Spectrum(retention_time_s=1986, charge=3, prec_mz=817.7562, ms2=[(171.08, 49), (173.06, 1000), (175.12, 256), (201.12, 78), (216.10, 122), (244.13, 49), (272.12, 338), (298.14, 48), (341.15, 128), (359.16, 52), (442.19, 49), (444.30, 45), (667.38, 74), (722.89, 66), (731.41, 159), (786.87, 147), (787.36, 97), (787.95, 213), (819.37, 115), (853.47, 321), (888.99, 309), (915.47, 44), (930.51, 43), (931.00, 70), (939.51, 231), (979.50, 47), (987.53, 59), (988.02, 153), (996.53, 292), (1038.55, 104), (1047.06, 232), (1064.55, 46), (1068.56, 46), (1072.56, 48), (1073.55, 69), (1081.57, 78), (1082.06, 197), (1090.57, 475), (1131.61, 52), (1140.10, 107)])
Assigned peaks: y1 +R (175.12) | y3 +LR (444.30) | y11 2+ (667.38) | y12 2+ +Q (731.41) | y13 2+ +I (787.95) | y14 2+ +M (853.47) | y15 2+ +A (888.99) | y16 2+ +T (939.51) | y17 2+ +N (996.53) | y18 2+ +T (1047.06) | y19 2+ +S (1090.57) | y20 2+ +V (1140.10) | b1 +(carb)-E (173.06) | b2 +V (272.12) | b3 +S (359.16) | y12-NH3 2+ (722.89) | y16-H2O 2+ (930.51) | y16-NH3 2+ (931.00) | y17-H2O 2+ (987.53) | y17-NH3 2+ (988.02) | y18-NH3 2+ (1038.55) | y19-H2O 2+ (1081.57) | y19-NH3 2+ (1082.06) | b3-H2O (341.15) | b4-H2O (442.19) | a2 (244.13) | internal TN (216.10)
Possible peptides:
  (carb)-EVSTNTAMIQTSKTEITELRR 0.99
Mods: carbamylation on the N-terminus; Elemental formula: C100H175N31O38S; Monoisotopic mass: 2450.2435 Da; Mass error: +1.3 ppm; From protein: Keratin, type I cytoskeletal 13 (KRT13, P13646); Organism: Homo sapiens; Neutral mass: 2450.247 Da; Order not shown by the fragments: T11-E18, L19-R20

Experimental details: Sample from Homo sapiens. The sample: material: lung tissue; clinical group: lung squamous cell carcinoma tumor; method: label-free LC-MS/MS, Q Exactive, basic reversed-phase fractionation; fraction: bRPLC fraction 03. The digesting enzyme was trypsin. Fragmented by HCD.